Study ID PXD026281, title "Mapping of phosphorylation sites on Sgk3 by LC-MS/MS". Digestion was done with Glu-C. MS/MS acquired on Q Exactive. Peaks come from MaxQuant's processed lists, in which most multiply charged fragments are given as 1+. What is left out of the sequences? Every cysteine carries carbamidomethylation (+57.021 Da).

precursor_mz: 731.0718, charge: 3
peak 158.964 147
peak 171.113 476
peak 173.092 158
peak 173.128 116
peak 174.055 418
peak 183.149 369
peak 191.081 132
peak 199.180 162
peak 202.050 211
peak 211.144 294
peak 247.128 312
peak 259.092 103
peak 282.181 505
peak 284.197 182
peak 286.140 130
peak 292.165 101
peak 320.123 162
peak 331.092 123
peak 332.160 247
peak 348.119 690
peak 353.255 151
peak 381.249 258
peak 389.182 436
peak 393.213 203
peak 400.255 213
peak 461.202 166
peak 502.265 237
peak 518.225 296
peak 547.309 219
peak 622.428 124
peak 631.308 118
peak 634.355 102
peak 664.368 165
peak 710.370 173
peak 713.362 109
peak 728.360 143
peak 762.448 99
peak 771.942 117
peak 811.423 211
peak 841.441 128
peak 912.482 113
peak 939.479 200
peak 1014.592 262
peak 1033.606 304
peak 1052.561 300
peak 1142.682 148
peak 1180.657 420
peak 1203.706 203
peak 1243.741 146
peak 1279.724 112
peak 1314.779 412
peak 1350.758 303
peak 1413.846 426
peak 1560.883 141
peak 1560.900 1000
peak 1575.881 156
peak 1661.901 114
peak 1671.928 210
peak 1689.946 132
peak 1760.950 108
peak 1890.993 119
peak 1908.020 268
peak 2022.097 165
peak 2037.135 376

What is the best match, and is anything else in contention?
LGIW[Dioxidation]EPLAVKLQTYKTAVE (prob. 90%)

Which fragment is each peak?
247.128 = y2; 547.309 = y5; 710.370 = y6; 811.423 = y7; 939.479 = y8; 1052.561 = y9; 1180.657 = y10; 1279.724 = y11; 1350.758 = y12; 1560.900 = y14; 1689.946 = y15; 1908.020 = y16; 171.113 = b2; 284.197 = b3; 502.265 = b4; 631.308 = b5; 728.360 = b6; 841.441 = b7; 912.482 = b8; 771.942 = y14-18(2+); 1671.928 = y15-18; 1890.993 = y16-17; 282.181 = internal PLA; 381.249 = internal PLAV; 389.182 = internal GIW[Dioxidation]; 393.213 = internal TYK; 400.255 = internal KTAV; 461.202 = internal IW[Dioxidation]E; 518.225 = internal GIW[Dioxidation]E; 622.428 = internal PLAVKL

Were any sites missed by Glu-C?
The peptide contains none.

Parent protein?
T-complex protein 1 subunit gamma (CCT3, P49368), residues 493 to 511.